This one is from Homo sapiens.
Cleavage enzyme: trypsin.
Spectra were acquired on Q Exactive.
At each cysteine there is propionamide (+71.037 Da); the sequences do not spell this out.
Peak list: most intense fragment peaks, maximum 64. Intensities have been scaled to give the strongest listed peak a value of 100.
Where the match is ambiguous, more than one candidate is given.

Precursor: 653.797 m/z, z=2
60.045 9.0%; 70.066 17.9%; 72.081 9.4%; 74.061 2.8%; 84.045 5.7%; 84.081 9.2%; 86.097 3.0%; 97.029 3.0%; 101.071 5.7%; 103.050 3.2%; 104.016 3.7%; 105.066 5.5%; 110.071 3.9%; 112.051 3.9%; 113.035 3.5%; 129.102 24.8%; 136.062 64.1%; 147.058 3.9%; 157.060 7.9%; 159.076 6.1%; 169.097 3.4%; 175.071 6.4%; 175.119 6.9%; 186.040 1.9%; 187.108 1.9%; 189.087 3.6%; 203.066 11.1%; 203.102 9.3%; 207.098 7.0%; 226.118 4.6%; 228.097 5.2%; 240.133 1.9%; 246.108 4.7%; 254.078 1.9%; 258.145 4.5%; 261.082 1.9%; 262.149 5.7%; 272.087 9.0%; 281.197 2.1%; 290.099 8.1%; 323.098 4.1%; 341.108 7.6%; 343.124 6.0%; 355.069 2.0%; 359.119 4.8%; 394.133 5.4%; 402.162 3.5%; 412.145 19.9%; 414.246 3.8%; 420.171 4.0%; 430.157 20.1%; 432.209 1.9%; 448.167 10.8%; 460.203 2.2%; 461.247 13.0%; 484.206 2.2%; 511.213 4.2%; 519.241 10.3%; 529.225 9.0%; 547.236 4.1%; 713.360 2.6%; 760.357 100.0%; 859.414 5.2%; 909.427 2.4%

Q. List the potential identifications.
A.
#1 SN[Deamidated]SSAVPSDSQAR (98%)

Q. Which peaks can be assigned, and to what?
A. 760.36 y7+; 430.16 b5-H2O+; 70.07 Imm-P; 461.25 y4+; 203.07 b2+; 448.17 b5+; 519.24 a6+; 72.08 Imm-V; 272.09 b3-H2O+; 60.05 a1+; 529.23 b6-H2O+; 290.10 b3+; 175.12 y1+; 175.07 a2+; 159.08 internal SA; 101.07 Imm-Q; 84.05 Imm-Q-NH3; 228.10 internal SSA-H2O; 359.12 b4-H2O+; 246.11 internal SSA; 258.15 internal SAV; 547.24 b6+; 420.17 a5+; 402.16 internal DSQA; 240.13 internal SAV-H2O; 186.04 b2-NH3+

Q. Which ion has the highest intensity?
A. m/z 760.357, ion y7+, the last 7 residues (PSDSQAR), charge 1+.